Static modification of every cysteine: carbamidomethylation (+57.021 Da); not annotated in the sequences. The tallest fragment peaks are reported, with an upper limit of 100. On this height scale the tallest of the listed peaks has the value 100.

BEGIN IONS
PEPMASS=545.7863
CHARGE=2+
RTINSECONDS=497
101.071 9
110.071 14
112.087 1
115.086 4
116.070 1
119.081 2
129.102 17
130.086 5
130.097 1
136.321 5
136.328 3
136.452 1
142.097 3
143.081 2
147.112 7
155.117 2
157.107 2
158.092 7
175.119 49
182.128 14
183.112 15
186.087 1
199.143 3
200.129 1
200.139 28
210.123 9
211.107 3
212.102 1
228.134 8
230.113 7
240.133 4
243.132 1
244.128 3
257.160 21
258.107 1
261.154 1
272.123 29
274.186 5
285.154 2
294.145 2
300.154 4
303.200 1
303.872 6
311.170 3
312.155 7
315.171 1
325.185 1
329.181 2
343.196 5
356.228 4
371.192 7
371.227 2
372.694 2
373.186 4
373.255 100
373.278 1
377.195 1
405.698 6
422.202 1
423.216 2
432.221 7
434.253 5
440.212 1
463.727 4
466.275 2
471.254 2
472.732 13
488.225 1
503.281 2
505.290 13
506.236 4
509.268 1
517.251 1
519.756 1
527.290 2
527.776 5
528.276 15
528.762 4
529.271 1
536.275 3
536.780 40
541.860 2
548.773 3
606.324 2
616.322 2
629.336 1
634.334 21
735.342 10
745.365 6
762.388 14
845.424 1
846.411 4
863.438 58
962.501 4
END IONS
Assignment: QVTQEAMRK 99%
Modified residues: none; Chemical formula: C44H79N15O15S; Matched intensity: 42%; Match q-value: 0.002; From protein: Isoform 2 of Titin (TTN, Q8WZ42-2); Position in protein: 549-557
Interpreted peaks:
147.11: y1
434.25: y3
505.29: y4
634.33: y5
762.39: y6
863.44: y7
432.22: y7(2+)
962.50: y8
228.13: b2
329.18: b3
472.73: b8(2+)
129.10: y1-18
130.09: y1-17
616.32: y5-18
745.37: y6-17
372.69: y6-18(2+)
373.19: y6-17(2+)
845.42: y7-18
846.41: y7-17
423.22: y7-18(2+)
210.12: b2-18
211.11: b2-17
311.17: b3-18
312.16: b3-17
440.21: b4-17
463.73: b8-18(2+)
101.07: a1
200.14: a2
536.78: precursor-18(2+)
488.23: internal-EAMR
112.09: imm(R-17)

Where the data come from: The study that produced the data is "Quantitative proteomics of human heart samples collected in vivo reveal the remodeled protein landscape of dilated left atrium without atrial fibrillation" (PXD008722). The biological source of the sample is Homo sapiens. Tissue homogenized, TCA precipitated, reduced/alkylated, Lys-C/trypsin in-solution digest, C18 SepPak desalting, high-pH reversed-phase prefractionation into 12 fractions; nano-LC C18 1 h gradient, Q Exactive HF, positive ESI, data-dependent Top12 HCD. Digestion of the proteins employed trypsin. The spectra were recorded with HCD fragmentation.